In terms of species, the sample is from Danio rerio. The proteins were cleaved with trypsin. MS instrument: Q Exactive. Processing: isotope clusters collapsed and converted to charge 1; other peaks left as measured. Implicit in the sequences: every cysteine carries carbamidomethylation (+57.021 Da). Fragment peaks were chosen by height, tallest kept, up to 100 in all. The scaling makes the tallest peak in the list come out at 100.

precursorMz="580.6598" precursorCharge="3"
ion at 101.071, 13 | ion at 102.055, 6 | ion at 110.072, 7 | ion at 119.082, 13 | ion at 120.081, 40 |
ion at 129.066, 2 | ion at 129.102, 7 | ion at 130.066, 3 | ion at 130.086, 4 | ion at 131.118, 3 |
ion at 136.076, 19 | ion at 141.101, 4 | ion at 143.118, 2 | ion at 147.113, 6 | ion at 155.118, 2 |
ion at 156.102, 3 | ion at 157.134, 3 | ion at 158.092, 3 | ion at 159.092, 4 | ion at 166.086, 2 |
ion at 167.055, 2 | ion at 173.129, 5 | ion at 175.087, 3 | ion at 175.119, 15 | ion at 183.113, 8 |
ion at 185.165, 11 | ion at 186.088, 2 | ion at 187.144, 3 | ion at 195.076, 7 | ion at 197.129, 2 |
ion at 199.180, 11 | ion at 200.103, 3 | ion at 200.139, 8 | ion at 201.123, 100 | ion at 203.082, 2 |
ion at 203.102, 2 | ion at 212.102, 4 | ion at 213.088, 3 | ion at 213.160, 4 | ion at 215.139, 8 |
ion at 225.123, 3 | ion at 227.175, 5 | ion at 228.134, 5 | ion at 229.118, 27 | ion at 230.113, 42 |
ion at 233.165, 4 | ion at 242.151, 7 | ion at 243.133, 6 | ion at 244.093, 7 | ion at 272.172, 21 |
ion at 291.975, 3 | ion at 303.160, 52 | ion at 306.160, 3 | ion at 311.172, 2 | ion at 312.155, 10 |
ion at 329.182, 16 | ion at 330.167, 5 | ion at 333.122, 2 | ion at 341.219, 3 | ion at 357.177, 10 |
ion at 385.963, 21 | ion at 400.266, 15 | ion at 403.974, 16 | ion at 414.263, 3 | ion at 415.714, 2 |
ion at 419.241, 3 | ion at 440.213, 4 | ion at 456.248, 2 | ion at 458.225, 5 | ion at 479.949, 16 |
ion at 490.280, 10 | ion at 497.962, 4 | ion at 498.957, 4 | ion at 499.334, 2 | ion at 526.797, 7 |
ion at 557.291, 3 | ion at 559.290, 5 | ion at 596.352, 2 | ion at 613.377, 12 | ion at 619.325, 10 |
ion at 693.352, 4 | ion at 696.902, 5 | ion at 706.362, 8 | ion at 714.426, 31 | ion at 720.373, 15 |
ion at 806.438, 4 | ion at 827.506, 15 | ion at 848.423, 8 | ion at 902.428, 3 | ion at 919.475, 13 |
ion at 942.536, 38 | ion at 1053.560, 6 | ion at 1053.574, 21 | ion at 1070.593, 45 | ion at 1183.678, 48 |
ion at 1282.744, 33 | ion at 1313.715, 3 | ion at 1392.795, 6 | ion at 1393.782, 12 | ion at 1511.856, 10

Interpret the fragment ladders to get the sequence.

The precursor sits at m/z 580.6598 with charge 3+, so the neutral mass is 1738.958 Da.

y ions read from the C-terminal end; the starting point is water plus a proton (19.018):
y1 175.119: +156.101 = R
y2 272.172: +97.053 = P
y3 400.266: +128.094 = K
y4 499.334: +99.068 = V
y5 613.377: +114.043 = N
y6 714.426: +101.049 = T
y7 827.506: +113.080 = L/I
y8 942.536: +115.030 = D
y9 1070.593: +128.057 = Q
y10 1183.678: +113.085 = L/I
y11 1282.744: +99.066 = V
y13 1511.856: +229.112 = a gap consistent with Q + T
Final y -> MH+: 228.11 = a gap consistent with D + L/I, or E + V, or M + P

Reading the b ions from the N-terminus, with a proton (1.007) as the start:
b2 229.118: +228.111 = a gap consistent with D + L/I, or E + V, or M + P
b3 330.167: +101.049 = T
b4 458.225: +128.058 = Q
b5 557.291: +99.066 = V

These singly charged ions give only part of the sequence: [228.111 Da]TQVLQDLTNVKPR. I and L are not distinguished.

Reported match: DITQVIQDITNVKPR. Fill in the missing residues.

- DI: calculated 228.111, observed 228.111
Its calculated mass is 1738.958 Da, and the precursor gives 1738.958.

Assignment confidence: high
Fragment assignments: 175.119 y1+; 272.172 y2+; 400.266 y3+; 499.334 y4+; 613.377 y5+; 714.426 y6+; 827.506 y7+; 414.263 y7++; 942.536 y8+; 1070.593 y9+; 1183.678 y10+; 1282.744 y11+; 1511.856 y13+; 229.118 b2+; 330.167 b3+; 458.225 b4+; 557.291 b5+; 158.092 y1-NH3+; 596.352 y5-NH3+; 1053.574 y9-NH3+; 526.797 y9-H2O++; 1392.795 y12-H2O+; 1393.782 y12-NH3+; 696.902 y12-H2O++; 312.155 b3-H2O+; 440.213 b4-H2O+; 201.123 a2+; 185.165 int VI-CO; 187.144 int IT-CO; 197.129 int IT-H2O; 200.139 int QV-CO; 212.102 int TQ-H2O; 213.160 int VI; 215.139 int IT; 228.134 int QV; 230.113 int TQ; 242.151 int IQ; 244.093 int QD; 311.172 int TQV-H2O; 329.182 int TQV; 341.219 int QVI; 357.177 int IQD; 456.248 int VIQD; 101.071 immonium Q